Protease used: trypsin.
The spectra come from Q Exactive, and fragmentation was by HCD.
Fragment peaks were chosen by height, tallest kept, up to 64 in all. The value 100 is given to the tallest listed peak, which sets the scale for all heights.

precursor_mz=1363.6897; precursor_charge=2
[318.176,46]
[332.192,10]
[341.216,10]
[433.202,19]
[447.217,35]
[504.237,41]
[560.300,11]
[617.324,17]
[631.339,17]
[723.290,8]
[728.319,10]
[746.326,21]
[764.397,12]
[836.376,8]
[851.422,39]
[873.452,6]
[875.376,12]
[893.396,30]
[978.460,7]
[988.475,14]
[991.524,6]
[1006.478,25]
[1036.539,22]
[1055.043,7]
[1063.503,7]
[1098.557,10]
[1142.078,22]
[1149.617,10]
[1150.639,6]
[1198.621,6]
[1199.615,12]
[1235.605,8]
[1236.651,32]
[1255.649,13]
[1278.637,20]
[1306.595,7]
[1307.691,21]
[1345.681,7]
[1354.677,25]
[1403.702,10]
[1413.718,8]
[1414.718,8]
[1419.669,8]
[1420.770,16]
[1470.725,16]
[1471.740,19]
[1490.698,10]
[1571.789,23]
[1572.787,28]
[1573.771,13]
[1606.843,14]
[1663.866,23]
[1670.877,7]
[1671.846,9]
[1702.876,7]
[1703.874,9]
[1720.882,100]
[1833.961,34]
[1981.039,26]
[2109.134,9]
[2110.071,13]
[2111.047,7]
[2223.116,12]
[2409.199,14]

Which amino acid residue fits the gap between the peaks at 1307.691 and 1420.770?
The peaks are 113.079 apart, matching leucine or isoleucine (L/I) with residue mass 113.084.

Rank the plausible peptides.
AVSADSSGAFIGGGELASLK[Carbamidomethyl]SFIADGNK
Confidence: 0.90
Other possibilities: none

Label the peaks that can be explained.
318.176 [y(3)], 433.202 [y(4)], 504.237 [y(5)], 617.324 [y(6)], 728.319 [b(9)-H2O], 746.326 [b(9)], 764.397 [y(7)], 851.422 [y(8)], 875.376 [b(10)-H2O], 893.396 [b(10)], 988.475 [b(11)-H2O], 1006.478 [b(11)], 1036.539 [y(9)], 1055.043 [y(21)++], 1063.503 [b(12)], 1098.557 [y(22)++], 1142.078 [y(23)++], 1149.617 [y(10)], 1199.615 [y(24)++], 1236.651 [y(11)], 1278.637 [y(26)++], 1306.595 [b(15)], 1307.691 [y(12)], 1354.677 [p-H2O++], 1419.669 [b(16)], 1420.770 [y(13)], 1490.698 [b(17)], 1606.843 [y(15)], 1663.866 [y(16)], 1702.876 [y(17)-H2O], 1703.874 [y(17)-NH3], 1720.882 [y(17)], 1833.961 [y(18)], 1981.039 [y(19)], 2110.071 [b(22)], 2223.116 [b(23)], 2409.199 [b(25)]